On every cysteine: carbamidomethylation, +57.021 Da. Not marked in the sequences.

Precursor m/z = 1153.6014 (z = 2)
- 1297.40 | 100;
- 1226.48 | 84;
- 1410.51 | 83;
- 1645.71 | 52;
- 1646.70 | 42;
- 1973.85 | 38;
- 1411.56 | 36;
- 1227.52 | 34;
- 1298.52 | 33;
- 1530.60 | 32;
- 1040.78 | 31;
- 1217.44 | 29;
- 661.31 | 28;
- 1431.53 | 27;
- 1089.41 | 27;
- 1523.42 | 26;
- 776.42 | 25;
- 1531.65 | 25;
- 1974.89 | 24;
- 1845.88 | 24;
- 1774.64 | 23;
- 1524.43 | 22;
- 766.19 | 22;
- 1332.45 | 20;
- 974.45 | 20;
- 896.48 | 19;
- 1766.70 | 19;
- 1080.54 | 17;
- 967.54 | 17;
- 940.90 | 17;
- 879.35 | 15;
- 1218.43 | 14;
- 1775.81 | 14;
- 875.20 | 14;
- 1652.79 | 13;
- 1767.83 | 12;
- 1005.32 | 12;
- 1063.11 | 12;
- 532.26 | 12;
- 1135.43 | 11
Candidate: LIAELNEILAHDVVDEAGAWK
Match confidence: 0.99
Modifications: none
Formula: C104H164N26O33
Calculated monoisotopic mass: 2305.1954 Da
Precursor error: -3.1 ppm
Intensity explained: 96%
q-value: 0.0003
Source protein: Pyrophosphate--fructose 6-phosphate 1-phosphotransferase subunit beta (PFP-BETA, A3BA88)
Observed mass: 2305.188 Da
Ions assigned: y12 1297.40 | y11 1226.48 | y13 1410.51 | b15 1645.71 | b15 isotope 1646.70 | b19 1973.85 | y13 isotope 1411.56 | y11 isotope 1227.52 | y12 isotope 1298.52 | b14 1530.60 | y19++ 1040.78 | b11 1217.44 | y6 661.31 | b13 1431.53 | y10 1089.41 | y14 1523.42 | y7 776.42 | b14 isotope 1531.65 | b19 isotope 1974.89 | b17 1845.88 | b16 1774.64 | y14 isotope 1524.43 | b7-NH3 766.19 | b12 1332.45 | y9 974.45 | b8 896.48 | y16 1766.70 | b10 1080.54 | y17++ 940.90 | b8-NH3 879.35 | b11 isotope 1218.43 | b16 isotope 1775.81 | y8 875.20 | y15 1652.79 | y16 isotope 1767.83 | y18++ 1005.32 | y5 532.26

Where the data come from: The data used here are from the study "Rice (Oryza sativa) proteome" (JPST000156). Source organism: Oryza sativa. Sample details: material: undifferentiated cultured cells; extract: tryptic digest; fraction: IEF fraction 1. enzyme=trypsin. Recorded on LTQ Orbitrap. Expect fragment mass errors of up to 0.5 m/z.